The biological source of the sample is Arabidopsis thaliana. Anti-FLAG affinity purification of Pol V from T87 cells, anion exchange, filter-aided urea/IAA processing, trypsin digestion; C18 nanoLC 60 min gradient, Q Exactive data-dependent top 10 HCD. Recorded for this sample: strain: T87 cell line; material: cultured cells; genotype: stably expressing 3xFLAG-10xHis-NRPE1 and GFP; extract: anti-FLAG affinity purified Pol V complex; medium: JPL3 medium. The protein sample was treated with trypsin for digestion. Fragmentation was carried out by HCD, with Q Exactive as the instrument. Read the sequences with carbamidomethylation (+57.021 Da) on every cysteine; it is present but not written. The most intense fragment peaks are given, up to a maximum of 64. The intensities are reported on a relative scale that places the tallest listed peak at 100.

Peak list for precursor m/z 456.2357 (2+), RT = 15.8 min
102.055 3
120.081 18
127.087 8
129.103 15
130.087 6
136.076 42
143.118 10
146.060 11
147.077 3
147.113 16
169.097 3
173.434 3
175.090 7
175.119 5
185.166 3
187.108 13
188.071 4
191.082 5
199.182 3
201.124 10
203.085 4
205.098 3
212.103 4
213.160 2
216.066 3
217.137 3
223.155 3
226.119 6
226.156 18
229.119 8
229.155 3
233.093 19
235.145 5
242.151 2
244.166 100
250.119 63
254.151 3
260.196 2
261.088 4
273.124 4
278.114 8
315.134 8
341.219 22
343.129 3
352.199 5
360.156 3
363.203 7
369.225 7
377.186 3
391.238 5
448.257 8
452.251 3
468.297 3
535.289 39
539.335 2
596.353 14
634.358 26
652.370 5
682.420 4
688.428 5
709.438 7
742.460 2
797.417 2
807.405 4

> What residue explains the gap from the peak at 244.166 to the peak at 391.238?
Taking the difference yields 147.072, in agreement with phenylalanine (F), residue mass 147.068.

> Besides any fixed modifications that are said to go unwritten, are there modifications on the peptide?
No.

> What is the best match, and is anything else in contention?
NYVSGFPK, 0.99

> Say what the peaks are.
  244.166 y2
  250.119 a2
  136.076 immonium Y
  535.289 y5
  634.358 y6
  120.081 immonium F
  226.156 y2-H2O
  147.113 y1
  129.103 y1-H2O
  187.108 internal VS
  448.257 y4
  278.114 b2
  130.087 y1-NH3
  391.238 y3
  261.088 b2-NH3
  169.097 internal VS-H2O
  360.156 b3-NH3
  377.186 b3
  205.098 internal GF
  797.417 y7

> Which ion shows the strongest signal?
m/z 244.166 corresponds to y2, i.e. the last 2 residues (PK), charge 1+.